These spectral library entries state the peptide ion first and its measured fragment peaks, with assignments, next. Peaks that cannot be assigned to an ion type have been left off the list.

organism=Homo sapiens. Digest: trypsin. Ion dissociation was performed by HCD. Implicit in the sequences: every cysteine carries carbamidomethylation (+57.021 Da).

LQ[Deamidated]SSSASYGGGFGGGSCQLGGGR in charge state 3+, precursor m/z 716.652
1) 101.071 Th / 33 "imm. Q"
2) 115.050 Th / 34 "int. GG"
3) 120.081 Th / 787 "imm. F"
4) 133.043 Th / 77 "imm. C(cam)"
5) 136.076 Th / 189 "imm. Y"
6) 158.092 Th / 36 "y1-NH3"
7) 172.072 Th / 33 "int. GGG"
8) 175.119 Th / 152 "y1"
9) 177.102 Th / 46 "int. GF-CO"
10) 205.098 Th / 38 "int. GF"
11) 215.139 Th / 235 "a2"
12) 232.141 Th / 71 "y2"
13) 243.134 Th / 229 "b2"
14) 289.098 Th / 72 "int. CQ"
15) 289.162 Th / 155 "y3"
16) 319.140 Th / 50 "int. GGGF"
17) 330.166 Th / 50 "b3"
18) 346.184 Th / 873 "y4"
19) 374.182 Th / 72 "y7 2+"
20) 459.268 Th / 419 "y5"
21) 494.224 Th / 39 "y11-H2O 2+"
22) 503.230 Th / 71 "y11 2+"
23) 557.257 Th / 39 "b6-H2O"
24) 570.301 Th / 69 "y6-NH3"
25) 575.265 Th / 37 "b6"
26) 576.764 Th / 56 "y12 2+"
27) 587.327 Th / 333 "y6"
28) 644.287 Th / 51 "b7-H2O"
29) 653.290 Th / 39 "y15-H2O 2+"
30) 662.298 Th / 53 "b7"
31) 730.326 Th / 39 "y7-NH3"
32) 743.828 Th / 21 "y16 2+"
33) 747.356 Th / 368 "y7"
34) 834.388 Th / 215 "y8"
35) 891.410 Th / 281 "y9"
36) 930.419 Th / 46 "y10-H2O"
37) 948.432 Th / 440 "y10"
38) 978.416 Th / 81 "b11-H2O"
39) 987.441 Th / 71 "y11-H2O"
40) 996.427 Th / 75 "b11"
41) 1005.453 Th / 999 "y11"
42) 1152.523 Th / 84 "y12"
43) 1209.545 Th / 74 "y13"
44) 1266.568 Th / 75 "y14"
45) 1305.570 Th / 46 "y15-H2O"
46) 1323.589 Th / 145 "y15"
Estimated confidence: 0.99